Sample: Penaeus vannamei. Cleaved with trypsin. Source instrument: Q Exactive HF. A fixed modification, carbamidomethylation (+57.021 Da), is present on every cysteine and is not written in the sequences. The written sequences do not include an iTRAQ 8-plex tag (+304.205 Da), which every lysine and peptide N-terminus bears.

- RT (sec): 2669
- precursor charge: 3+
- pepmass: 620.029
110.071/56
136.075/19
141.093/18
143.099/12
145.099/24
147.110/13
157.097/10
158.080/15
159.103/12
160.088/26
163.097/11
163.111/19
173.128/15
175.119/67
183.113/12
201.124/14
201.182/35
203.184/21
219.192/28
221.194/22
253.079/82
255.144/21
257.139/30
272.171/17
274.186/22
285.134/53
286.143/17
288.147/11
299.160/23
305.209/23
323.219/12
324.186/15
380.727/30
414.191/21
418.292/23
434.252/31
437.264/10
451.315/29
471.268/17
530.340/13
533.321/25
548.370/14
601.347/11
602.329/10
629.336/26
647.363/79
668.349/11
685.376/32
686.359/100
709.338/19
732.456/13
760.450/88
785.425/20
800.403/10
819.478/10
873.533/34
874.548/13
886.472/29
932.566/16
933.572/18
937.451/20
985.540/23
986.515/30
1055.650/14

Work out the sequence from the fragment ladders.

Taking the precursor at m/z 620.029 with its charge of 3+, we get a neutral mass of 1857.065 Da.

y-ion ladder, read starting at the C-terminus, from H2O plus a proton (19.018):
y1 175.119: +156.101 = R
y2 272.171: +97.052 = P
y(n) 471.268: +199.097 = a gap that could be A + Q
y(n) 629.336: +158.068 = a gap that could be A + S, or G + T
y(n) 686.359: +57.023 = G
y(n) 785.425: +99.066 = V
y(n) 886.472: +101.047 = T
y(n) 985.540: +99.068 = V
Gap from the last y ion to MH+: 872.53 = a stretch that the mass alone does not identify

Here is the b series, read from the N-terminus and starting from a proton (1.007):
b1 434.252: +433.245 = E with the terminal +304.21
b2 533.321: +99.069 = V
b3 647.363: +114.042 = N
b4 760.450: +113.087 = L/I
b5 873.533: +113.083 = L/I

Reading, N- to C-terminus: EVNLLVTVG[158.068 Da][199.097 Da]PR (unresolved stretches are given as masses). I and L are not distinguished.

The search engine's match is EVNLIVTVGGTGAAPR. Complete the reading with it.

Gap 158.068 -> GT (158.069)
Gap 199.097 -> GAA (199.096)
Whole peptide: calculated 1857.063 Da, measured 1857.065.

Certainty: 99%
Peak identities:
175.12  y1
255.14  y2-NH3
272.17  y2
434.25  b1
471.27  y5
533.32  b2
629.34  y7
647.36  b3
668.35  y8-H2O
686.36  y8
732.46  a4
760.45  b4
785.43  y9
873.53  b5
886.47  y10
985.54  y11